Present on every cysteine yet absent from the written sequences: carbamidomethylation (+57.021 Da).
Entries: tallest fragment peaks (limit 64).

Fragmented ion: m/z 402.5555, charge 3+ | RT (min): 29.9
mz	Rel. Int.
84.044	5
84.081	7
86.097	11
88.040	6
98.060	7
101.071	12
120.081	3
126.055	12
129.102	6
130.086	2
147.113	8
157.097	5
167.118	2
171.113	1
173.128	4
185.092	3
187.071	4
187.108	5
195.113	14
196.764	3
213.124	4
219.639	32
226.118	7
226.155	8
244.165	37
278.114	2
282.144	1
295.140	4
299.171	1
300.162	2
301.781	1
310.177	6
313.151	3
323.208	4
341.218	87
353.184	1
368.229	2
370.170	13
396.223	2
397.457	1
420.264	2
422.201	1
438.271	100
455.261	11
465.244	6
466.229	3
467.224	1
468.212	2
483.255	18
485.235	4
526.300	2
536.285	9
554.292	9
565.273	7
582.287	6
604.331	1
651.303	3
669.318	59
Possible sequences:
1) SPQGLADVPPPK (99%)
Elemental formula: C54H88N14O17; Error: -0.4 ppm; Cleavages seen: 10 of 11; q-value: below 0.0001; Protein: N-acetyltransferase domain-containing protein (SMACR_03288, A0A8S9A1L5); Protein positions: 72-83; Species: Sordaria macrospora
Labelled peaks: 147.113: y(1) | 244.165: y(2) | 341.218: y(3) | 171.113: y(3)++ | 438.271: y(4) | 219.639: y(4)++ | 185.092: b(2) | 313.151: b(3) | 370.170: b(4) | 483.255: b(5) | 554.292: b(6) | 669.318: b(7) | 129.102: y(1)-H2O | 130.086: y(1)-NH3 | 226.155: y(2)-H2O | 323.208: y(3)-H2O | 295.140: b(3)-H2O | 465.244: b(5)-H2O | 466.229: b(5)-NH3 | 536.285: b(6)-H2O | 651.303: b(7)-H2O | 157.097: a(2) | 455.261: a(5) | 526.300: a(6) | 167.118: internal PP-CO | 187.071: internal AD | 195.113: internal PP | 226.118: internal PQ | 299.171: internal QGL | 396.223: internal PQGL | 582.287: internal PQGLAD | 84.044: imm(Q-NH3) | 84.081: imm(K-NH3) | 86.097: imm(L/I) | 88.040: imm(D) | 101.071: imm(Q)

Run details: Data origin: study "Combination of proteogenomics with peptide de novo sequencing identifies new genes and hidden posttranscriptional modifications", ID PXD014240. Sample source (organism): Sordaria macrospora. Sample conditions: strain: R19027 (wild type); genotype: wild type; genome: PRJNA391581; material: mycelium; time: 7 days; medium: BMM liquid medium; method: trypsin digestion, pH 8. Proteins were digested with trypsin.